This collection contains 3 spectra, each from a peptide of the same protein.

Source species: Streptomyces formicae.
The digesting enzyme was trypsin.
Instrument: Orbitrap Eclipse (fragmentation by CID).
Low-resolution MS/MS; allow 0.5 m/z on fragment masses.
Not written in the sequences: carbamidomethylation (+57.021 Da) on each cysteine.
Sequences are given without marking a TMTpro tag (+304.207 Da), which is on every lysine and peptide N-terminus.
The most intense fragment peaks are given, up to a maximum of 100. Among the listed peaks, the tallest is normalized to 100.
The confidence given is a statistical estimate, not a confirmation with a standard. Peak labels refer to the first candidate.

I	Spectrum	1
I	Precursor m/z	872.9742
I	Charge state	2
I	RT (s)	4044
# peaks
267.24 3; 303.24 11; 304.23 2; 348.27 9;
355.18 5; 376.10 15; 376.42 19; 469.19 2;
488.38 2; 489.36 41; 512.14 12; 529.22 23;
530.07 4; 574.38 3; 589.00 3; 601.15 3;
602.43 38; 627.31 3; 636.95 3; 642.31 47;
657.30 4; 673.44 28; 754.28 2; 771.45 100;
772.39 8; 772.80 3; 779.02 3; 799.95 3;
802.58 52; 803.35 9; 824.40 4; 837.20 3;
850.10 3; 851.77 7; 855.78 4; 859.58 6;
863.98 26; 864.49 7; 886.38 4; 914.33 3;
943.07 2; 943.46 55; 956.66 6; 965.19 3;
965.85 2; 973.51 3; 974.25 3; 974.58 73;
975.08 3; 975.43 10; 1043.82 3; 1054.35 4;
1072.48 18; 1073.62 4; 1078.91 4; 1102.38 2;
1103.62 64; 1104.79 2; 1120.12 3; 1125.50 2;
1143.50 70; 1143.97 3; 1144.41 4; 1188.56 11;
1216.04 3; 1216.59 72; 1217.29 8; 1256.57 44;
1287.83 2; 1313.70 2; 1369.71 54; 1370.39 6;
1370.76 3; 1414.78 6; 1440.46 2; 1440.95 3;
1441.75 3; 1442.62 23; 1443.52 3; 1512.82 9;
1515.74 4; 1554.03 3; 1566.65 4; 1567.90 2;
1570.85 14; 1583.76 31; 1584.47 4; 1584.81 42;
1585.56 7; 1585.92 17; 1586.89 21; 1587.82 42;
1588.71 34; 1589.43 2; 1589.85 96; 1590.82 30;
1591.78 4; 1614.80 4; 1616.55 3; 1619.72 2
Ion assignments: 303.24 y3 +GAR; 529.22 y5 +PE; 642.31 y6 +L; 771.45 y7 +E; 886.38 y8 +D; 943.46 y9 +G; 1072.48 y10 +E; 1143.50 y11 +A; 1256.57 y12 +L; 1369.71 y13 +L; 376.42 b1 +A; 489.36 b2 +L; 602.43 b3 +L; 673.44 b4 +A; 802.58 b5 +E; 859.58 b6 +G; 974.58 b7 +D; 1103.62 b8 +E; 1216.59 b9 +L; 1313.70 b10 +P; 1570.85 b13 +EGA; 1125.50 y11-H2O; 348.27 a1; 574.38 a3; 1414.78 a11; 863.98 precursor-H2O^2; 530.07 y5+i; 772.39 y7+i; 1073.62 y10+i; 1104.79 b8+i
Leading candidate: ALLAEGDELPEGAR
Estimated confidence: 99%

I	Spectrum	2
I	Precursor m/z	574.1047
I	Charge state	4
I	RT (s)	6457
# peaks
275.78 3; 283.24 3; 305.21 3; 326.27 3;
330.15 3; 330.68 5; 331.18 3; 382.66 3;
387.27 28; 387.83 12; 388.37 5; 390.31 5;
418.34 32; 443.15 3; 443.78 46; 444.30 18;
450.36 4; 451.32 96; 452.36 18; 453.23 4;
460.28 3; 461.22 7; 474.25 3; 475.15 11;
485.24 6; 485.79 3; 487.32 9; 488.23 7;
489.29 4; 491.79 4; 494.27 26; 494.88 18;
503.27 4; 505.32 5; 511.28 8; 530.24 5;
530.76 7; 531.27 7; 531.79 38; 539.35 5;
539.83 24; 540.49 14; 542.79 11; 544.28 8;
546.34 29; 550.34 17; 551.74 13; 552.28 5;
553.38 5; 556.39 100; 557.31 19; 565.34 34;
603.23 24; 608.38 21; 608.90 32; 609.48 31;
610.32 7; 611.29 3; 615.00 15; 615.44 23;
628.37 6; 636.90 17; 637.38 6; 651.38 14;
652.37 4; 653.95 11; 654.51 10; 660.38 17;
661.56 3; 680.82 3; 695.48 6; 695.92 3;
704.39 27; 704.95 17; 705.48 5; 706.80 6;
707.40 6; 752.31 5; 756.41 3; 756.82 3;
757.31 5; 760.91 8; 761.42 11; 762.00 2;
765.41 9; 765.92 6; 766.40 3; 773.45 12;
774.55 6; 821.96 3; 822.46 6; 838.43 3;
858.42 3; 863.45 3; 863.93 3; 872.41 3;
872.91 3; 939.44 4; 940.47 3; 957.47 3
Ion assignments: 451.32 y1 +K; 550.34 y2 +V; 651.38 y3 +T; 539.83 y8^2; 653.95 y10^2 +DL; 704.39 y11^2 +T; 761.42 y12^2 +L; 660.38 b5; 773.45 b6 +I; 443.78 b7^2 +L; 551.74 b9^2 +TD; 608.38 b10^2 +L; 636.90 b11^2 +G; 765.41 b14^2 +SAV; 542.79 b9-H2O^2; 452.36 y1+i; 652.37 y3+i; 661.56 b5+i; 774.55 b6+i
Leading candidate: GAGVAILTDLGSAVLTVK
Estimated confidence: 99%

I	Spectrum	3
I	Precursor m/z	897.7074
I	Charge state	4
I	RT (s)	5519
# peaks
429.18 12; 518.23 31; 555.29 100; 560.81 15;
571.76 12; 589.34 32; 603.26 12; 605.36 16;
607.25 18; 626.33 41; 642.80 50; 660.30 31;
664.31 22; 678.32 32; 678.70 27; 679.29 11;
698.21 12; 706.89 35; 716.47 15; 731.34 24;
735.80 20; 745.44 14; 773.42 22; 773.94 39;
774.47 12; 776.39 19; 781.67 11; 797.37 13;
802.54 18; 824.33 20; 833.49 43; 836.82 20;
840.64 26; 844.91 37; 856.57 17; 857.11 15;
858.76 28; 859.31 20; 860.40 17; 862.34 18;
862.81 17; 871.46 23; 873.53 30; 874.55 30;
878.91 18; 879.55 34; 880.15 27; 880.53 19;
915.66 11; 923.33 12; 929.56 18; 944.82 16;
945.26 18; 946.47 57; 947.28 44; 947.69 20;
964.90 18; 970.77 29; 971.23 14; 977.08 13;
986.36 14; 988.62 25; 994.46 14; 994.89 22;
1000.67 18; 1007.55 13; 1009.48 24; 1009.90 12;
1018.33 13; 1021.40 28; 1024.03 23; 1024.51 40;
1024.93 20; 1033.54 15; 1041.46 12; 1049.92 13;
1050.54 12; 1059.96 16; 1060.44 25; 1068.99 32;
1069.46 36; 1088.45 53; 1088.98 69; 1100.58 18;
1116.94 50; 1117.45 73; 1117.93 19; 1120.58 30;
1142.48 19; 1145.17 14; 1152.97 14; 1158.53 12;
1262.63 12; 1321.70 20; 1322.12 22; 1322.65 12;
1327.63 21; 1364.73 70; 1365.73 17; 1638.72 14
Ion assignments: 518.23 y4; 589.34 y5 +A; 660.30 y6 +A; 731.34 y7 +A; 873.53 y9 +AA; 986.36 y10 +I; 745.44 y15^2; 773.94 y16^2 +G; 945.26 y20^2; 1009.48 y21^2 +E; 1060.44 y22^2 +T; 1088.98 y23^2 +G; 1117.45 y24^2 +G; 1322.12 y29^2; 603.26 b4; 946.47 b9; 964.90 b21^2; 1049.92 b23^2 +LG; 1100.58 b24^2 +T
Leading candidate: GLAGGGGTAPVAAAGGTEDGGLGTSSDLIAAAAAEVDR
Estimated confidence: 99%

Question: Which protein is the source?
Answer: Phosphoenolpyruvate-dihydroxyacetone phosphotransferase, subunit DhaM, DHA-specific IIA component (KY5_0813, A0A291Q265).

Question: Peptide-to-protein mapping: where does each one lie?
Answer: GLAGGGGTAPVAAAGGTEDGGLGTSSDLIAAAAAEVDR (28-65), GAGVAILTDLGSAVLTVK (66-83), ALLAEGDELPEGAR (84-97).

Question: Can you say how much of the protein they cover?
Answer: 51% coverage, from 70 of 136 residues.